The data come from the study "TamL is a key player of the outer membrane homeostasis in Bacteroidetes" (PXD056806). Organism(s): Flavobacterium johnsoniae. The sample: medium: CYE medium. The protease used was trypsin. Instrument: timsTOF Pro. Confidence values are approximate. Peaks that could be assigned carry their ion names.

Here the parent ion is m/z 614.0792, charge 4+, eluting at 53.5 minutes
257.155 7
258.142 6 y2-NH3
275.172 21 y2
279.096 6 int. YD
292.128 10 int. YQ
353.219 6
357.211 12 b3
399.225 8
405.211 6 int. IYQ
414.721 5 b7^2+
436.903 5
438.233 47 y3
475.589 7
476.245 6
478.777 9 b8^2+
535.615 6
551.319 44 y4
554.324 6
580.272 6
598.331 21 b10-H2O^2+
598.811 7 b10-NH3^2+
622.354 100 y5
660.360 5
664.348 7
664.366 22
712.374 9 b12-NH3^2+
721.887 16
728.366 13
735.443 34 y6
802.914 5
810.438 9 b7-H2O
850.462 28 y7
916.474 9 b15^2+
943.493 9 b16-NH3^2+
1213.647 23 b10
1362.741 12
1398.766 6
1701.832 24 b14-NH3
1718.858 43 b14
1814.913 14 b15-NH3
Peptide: VKEIETQKEQLNYDLAIYQK - near certain, 99%
Modifications: none; Calculated monoisotopic mass: 2452.2850 Da; Precursor mass error: +1.1 ppm; Protein: Outer membrane protein TolC (SAMN05444388_104238, A0A1M5MND3); Stretches of unproven order: V1-E3, I4-Q7, E9-Q10, L11-Y13, Q19-K20